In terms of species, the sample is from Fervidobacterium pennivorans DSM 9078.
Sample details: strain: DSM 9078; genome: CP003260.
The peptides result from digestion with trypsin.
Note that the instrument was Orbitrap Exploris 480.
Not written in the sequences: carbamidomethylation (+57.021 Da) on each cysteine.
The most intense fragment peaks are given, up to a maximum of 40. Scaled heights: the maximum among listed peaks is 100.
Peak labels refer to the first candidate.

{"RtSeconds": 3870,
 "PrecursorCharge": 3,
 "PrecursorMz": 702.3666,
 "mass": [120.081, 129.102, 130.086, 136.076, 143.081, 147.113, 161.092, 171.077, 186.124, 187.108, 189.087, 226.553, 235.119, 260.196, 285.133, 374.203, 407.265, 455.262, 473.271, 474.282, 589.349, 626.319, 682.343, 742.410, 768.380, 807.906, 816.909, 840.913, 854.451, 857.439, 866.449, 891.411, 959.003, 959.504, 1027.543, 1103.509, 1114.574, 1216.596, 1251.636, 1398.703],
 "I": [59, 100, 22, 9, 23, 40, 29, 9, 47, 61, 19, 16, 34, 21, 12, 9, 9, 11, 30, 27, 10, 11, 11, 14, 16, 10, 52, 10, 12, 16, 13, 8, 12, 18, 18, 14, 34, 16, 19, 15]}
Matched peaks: immonium F (120.081), y1-18 (129.102), y1-17 (130.086), y1 (147.113), a2 (161.092), b2-18 (171.077), int(GK) (186.124), b2 (189.087), int(PH) (235.119), y2 (260.196), int(HF) (285.133), b4 (374.203), y3 (407.265), b5-18 (455.262), b5 (473.271), y11^2 (626.319), b13^2 (682.343), y6 (742.410), y13^2 (768.380), y14-18^2 (807.906), y14^2 (816.909), b16-18^2 (840.913), b8 (854.451), y7 (857.439), y15^2 (866.449), y17^2 (959.003), y17^2+i (959.504), y9 (1027.543), y10 (1114.574), y11 (1251.636), y12 (1398.703)
Candidates, best first:
1. STGKVPHFHSGIDFSTFLK	high
Modified residues: none
Formula: C98H145N25O27
Precursor error: +1.8 ppm
Matched intensity: 80%
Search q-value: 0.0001